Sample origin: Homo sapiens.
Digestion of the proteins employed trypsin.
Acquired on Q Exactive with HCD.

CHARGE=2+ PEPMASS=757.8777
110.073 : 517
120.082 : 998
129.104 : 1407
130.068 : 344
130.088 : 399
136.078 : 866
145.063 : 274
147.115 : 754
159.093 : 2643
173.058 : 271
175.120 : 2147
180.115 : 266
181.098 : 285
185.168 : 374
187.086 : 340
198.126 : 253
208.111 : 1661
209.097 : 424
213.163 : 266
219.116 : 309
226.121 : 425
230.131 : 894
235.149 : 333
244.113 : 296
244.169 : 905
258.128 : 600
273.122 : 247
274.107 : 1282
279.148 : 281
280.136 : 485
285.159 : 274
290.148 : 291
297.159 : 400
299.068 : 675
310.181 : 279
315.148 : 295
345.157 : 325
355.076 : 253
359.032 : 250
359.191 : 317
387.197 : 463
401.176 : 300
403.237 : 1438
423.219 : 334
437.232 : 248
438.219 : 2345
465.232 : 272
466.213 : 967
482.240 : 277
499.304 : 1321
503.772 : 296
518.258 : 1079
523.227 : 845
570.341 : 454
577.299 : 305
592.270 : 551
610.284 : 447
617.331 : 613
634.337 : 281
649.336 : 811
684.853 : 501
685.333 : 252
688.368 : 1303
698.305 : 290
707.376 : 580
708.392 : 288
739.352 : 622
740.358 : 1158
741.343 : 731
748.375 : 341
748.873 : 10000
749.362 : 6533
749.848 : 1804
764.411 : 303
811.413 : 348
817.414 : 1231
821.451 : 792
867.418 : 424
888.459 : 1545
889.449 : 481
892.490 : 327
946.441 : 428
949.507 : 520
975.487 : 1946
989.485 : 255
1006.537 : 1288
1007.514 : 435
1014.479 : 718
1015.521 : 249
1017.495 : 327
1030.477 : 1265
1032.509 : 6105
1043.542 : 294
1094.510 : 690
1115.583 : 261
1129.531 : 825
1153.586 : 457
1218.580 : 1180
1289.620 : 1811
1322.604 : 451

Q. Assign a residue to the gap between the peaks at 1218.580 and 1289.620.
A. Peak-to-peak difference 71.040; matches alanine (A), residue mass 71.037.

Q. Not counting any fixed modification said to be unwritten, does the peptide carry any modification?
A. Negative.

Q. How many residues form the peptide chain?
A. 14 amino acid residues.

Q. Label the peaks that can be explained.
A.
145.063	GS internal
159.093	W immonium
175.120	y1
198.126	a2
208.111	b2-H2O
209.097	b2-NH3
226.121	b2
230.131	AW-CO internal
244.113	WG internal
258.128	AW internal
273.122	y2-NH3
279.148	b3-H2O
280.136	b3-NH3
290.148	y2
297.159	b3
315.148	AWG internal
403.237	y3
465.232	b4-H2O
466.213	b4-NH3
518.258	y4
523.227	b5-NH3
617.331	y5
685.333	y13-NH3²⁺
688.368	y6
748.873	parent-H2O²⁺
749.362	parent-NH3²⁺
817.414	y7
888.459	y8
975.487	y9
1014.479	y10-H2O
1032.509	y10
1094.510	b11-H2O
1218.580	y11
1289.620	y12
1322.604	b13-H2O

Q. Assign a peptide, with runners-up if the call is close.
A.
#1 QPAWGSAEAVDIDR, probability 99%

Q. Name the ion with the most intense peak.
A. The identity of the m/z 748.873 peak is parent-H2O²⁺: the whole peptide after loss of water.

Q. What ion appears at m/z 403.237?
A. The ion y3 gives the peak at m/z 403.237; it corresponds to the last 3 residues (IDR), charge 1+.